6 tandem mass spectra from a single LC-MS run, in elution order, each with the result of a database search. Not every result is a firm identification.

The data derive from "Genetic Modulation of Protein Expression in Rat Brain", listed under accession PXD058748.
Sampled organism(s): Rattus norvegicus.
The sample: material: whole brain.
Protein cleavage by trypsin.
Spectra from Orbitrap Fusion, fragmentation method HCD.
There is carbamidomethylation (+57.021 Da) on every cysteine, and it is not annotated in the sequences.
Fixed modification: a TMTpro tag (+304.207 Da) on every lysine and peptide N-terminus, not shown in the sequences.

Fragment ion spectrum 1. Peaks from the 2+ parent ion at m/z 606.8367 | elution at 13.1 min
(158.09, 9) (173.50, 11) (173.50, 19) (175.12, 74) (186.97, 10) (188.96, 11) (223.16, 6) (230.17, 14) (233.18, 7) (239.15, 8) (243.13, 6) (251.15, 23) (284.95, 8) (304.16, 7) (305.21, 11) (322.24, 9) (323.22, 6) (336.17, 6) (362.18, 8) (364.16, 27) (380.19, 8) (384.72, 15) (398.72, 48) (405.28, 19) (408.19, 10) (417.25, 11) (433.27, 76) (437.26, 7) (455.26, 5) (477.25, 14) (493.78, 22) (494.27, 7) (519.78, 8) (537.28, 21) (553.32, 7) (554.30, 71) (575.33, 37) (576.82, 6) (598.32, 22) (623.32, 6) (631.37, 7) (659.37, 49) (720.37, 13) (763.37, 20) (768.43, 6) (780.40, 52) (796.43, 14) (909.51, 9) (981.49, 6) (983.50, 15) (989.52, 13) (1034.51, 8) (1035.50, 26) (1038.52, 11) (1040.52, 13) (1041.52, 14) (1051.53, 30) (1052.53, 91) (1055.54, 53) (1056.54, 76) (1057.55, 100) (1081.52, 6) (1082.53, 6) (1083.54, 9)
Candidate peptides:
1. QPEHLER | possible
Interpreted peaks: y1 at 175.12, y2 at 304.16, y3 at 417.25, y4 at 554.30, y6 at 780.40, b1 at 433.27, b3 at 659.37, b4 at 796.43, b4²⁺ at 398.72, b5 at 909.51, b5²⁺ at 455.26, b6²⁺ at 519.78, y1-NH3 at 158.09, y4-NH3 at 537.28, y6-NH3 at 763.37, a1 at 405.28, a3 at 631.37, a4 at 768.43, precursor-NH3²⁺ at 598.32, internal-EHL-H2O at 362.18, internal-PEH at 364.16, internal-EHL at 380.19, internal-PEHL at 477.25, tag ion at 305.21

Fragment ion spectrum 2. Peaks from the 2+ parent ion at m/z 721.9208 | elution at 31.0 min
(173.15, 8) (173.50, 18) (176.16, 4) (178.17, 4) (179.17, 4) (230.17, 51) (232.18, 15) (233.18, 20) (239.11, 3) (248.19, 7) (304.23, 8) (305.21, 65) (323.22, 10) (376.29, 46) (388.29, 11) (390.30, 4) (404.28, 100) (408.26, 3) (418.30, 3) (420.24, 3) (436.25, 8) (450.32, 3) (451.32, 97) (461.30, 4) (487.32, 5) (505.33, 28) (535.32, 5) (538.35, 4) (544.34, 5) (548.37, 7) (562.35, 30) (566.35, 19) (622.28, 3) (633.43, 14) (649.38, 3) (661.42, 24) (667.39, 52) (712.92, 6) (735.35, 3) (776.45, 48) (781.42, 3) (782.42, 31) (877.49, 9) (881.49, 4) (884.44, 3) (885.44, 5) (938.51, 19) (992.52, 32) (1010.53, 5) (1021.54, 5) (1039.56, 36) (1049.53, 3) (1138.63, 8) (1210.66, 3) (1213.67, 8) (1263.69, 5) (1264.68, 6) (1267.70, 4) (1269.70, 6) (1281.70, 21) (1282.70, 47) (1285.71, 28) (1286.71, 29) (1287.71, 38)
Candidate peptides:
1. VTGVDTDK | confident
Calculated mass: 1441.8274 Da
Precursor mass error: -0.2 ppm
Order not fixed by the main ion series: none
Interpreted peaks: y1 at 451.32, y2 at 566.35, y3 at 667.39, y4 at 782.42, y5 at 881.49, y6 at 938.51, y7 at 1039.56, b1 at 404.28, b2 at 505.33, b3 at 562.35, b4 at 661.42, b5 at 776.45, b6 at 877.49, b7 at 992.52, y3-H2O at 649.38, y7-H2O at 1021.54, b2-H2O at 487.32, b3-H2O at 544.34, a1 at 376.29, a4 at 633.43, precursor-H2O²⁺ at 712.92, tag ion at 305.21

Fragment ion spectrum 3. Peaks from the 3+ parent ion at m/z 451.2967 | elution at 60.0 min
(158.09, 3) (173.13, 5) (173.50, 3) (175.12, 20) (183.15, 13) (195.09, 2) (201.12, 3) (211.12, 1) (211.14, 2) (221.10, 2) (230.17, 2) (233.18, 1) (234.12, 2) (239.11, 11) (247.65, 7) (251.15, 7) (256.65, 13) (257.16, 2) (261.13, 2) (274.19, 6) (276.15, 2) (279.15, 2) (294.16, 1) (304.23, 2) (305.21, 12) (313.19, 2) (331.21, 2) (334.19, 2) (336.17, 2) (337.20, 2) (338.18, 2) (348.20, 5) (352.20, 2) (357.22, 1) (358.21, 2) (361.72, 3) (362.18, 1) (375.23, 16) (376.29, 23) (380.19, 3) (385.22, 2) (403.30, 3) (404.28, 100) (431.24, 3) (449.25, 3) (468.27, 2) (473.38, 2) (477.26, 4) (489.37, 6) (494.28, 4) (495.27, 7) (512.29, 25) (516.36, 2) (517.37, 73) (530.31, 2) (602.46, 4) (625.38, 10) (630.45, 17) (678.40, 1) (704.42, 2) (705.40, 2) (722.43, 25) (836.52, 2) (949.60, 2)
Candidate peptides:
1. VLIPLHTVR | confident
Calculated mass: 1350.8672 Da
Precursor mass error: +0.8 ppm
Order not fixed by the main ion series: none
Interpreted peaks: y1 at 175.12, y2 at 274.19, y3 at 375.23, y4 at 512.29, y4²⁺ at 256.65, y5 at 625.38, y5²⁺ at 313.19, y6 at 722.43, y6²⁺ at 361.72, b1 at 404.28, b2 at 517.37, b3 at 630.45, y1-NH3 at 158.09, y2-NH3 at 257.16, y3-H2O at 357.22, y3-NH3 at 358.21, y4-H2O at 494.28, y4-NH3 at 495.27, y4-H2O²⁺ at 247.65, y6-H2O at 704.42, y6-NH3 at 705.40, a1 at 376.29, a2 at 489.37, a3 at 602.46, internal-TV-CO at 173.13, internal-IP-CO at 183.15, internal-TV at 201.12, internal-HT-CO at 211.12, internal-IP at 211.14, internal-HT-H2O at 221.10, internal-HT at 239.11, internal-LH at 251.15, internal-LHT-H2O at 334.19, internal-HTV at 338.18, internal-PLH at 348.20, internal-LHT at 352.20, internal-PLHT at 449.25, tag ion at 305.21

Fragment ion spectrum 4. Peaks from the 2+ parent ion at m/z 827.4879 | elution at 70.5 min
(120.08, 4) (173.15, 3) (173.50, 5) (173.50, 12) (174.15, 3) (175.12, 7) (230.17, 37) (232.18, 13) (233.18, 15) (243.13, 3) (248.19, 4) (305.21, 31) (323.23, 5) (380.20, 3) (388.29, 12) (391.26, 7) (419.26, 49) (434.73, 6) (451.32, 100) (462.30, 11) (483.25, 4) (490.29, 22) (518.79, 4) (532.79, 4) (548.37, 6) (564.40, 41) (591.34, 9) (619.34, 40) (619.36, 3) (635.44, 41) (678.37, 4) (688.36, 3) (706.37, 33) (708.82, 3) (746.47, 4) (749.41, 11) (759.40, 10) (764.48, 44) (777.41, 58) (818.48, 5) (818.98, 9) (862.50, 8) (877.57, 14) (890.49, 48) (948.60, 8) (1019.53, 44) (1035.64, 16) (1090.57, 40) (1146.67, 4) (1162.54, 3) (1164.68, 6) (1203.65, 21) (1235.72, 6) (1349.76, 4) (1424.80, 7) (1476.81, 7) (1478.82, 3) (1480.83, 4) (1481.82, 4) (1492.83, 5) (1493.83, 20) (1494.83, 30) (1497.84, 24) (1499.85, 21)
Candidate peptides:
1. NAESAIEALK | confident
Calculated mass: 1652.9594 Da
Precursor mass error: +1.1 ppm
Order not fixed by the main ion series: none
Interpreted peaks: y1 at 451.32, y2 at 564.40, y3 at 635.44, y4 at 764.48, y5 at 877.57, y6 at 948.60, y7 at 1035.64, y8 at 1164.68, y9 at 1235.72, b1 at 419.26, b2 at 490.29, b3 at 619.34, b4 at 706.37, b5 at 777.41, b6 at 890.49, b7 at 1019.53, b8 at 1090.57, b9 at 1203.65, y4-H2O at 746.47, y8-H2O at 1146.67, b4-H2O at 688.36, b5-H2O at 759.40, a1 at 391.26, a2 at 462.30, a3 at 591.34, a4 at 678.37, a5 at 749.41, a6 at 862.50, precursor-H2O²⁺ at 818.48, precursor-NH3²⁺ at 818.98, internal-IE at 243.13, tag ion at 305.21

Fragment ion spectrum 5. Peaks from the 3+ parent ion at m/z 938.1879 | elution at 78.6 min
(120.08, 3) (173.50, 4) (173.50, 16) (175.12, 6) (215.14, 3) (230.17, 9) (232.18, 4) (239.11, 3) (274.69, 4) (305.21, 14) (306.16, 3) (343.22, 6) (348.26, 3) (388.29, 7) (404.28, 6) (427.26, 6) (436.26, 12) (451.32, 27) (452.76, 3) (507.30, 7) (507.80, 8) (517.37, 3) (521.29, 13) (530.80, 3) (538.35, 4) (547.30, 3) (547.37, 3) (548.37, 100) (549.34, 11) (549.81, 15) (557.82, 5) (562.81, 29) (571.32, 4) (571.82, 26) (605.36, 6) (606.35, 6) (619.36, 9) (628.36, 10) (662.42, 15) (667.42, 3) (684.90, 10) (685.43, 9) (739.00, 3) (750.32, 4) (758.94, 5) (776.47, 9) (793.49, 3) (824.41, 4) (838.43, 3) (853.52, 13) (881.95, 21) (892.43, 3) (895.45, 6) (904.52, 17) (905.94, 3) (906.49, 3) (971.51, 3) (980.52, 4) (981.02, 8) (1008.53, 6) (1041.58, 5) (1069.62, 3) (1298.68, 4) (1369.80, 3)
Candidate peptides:
1. MLINQHTLLFGGDTNPAHPK | confident
Calculated mass: 2811.5351 Da
Precursor mass error: +2.4 ppm
Order not fixed by the main ion series: F10-N15, P16-A17
Interpreted peaks: y1 at 451.32, y2 at 548.37, y2²⁺ at 274.69, y3 at 685.43, y3²⁺ at 343.22, y5 at 853.52, y5²⁺ at 427.26, b1 at 436.26, b2 at 549.34, b3 at 662.42, b4 at 776.47, b5 at 904.52, b6 at 1041.58, b6²⁺ at 521.29, b7²⁺ at 571.82, b8²⁺ at 628.36, b9²⁺ at 684.90, b15²⁺ at 980.52, y3-H2O at 667.42, b7-H2O²⁺ at 562.81, b8-H2O²⁺ at 619.36, b15-H2O²⁺ at 971.51, internal-TL at 215.14, internal-HT at 239.11, internal-PAH at 306.16, immonium F at 120.08, tag ion at 305.21, b15²⁺ iso1 at 981.02

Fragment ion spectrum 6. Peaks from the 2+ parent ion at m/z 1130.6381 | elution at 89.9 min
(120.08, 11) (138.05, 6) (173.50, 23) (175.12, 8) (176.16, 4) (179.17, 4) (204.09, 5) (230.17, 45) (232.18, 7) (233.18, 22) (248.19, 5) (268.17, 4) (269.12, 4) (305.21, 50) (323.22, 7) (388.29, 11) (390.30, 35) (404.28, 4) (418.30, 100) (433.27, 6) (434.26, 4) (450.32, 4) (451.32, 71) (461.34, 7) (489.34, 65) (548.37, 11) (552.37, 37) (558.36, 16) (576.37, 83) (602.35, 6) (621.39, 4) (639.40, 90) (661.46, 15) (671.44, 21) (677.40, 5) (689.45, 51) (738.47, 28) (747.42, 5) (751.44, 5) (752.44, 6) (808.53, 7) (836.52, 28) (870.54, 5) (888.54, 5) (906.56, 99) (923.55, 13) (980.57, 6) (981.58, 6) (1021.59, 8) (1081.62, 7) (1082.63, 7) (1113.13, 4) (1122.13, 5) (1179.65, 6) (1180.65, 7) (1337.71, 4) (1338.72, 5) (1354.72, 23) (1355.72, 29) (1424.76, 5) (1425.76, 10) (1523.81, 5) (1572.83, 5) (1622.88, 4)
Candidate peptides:
1. LASIFSGTGTDPAVSTK | confident
Calculated mass: 2259.2608 Da
Precursor mass error: +0.4 ppm
Order not fixed by the main ion series: G9-T10, P12-A13
Interpreted peaks: y1 at 451.32, y2 at 552.37, y3 at 639.40, y4 at 738.47, y6 at 906.56, y7 at 1021.59, y9 at 1179.65, y11 at 1337.71, y12 at 1424.76, b1 at 418.30, b2 at 489.34, b3 at 576.37, b4 at 689.45, b5 at 836.52, b6 at 923.55, b7 at 980.57, b8 at 1081.62, b11 at 1354.72, y3-H2O at 621.39, y6-H2O at 888.54, b3-H2O at 558.36, b4-H2O at 671.44, a1 at 390.30, a2 at 461.34, a3 at 548.37, a4 at 661.46, a5 at 808.53, precursor-NH3²⁺ at 1122.13, internal-PAV at 268.17, immonium F at 120.08, tag ion at 305.21, b7 iso1 at 981.58, b8 iso1 at 1082.63, y9 iso1 at 1180.65, y11 iso1 at 1338.72, b11 iso1 at 1355.72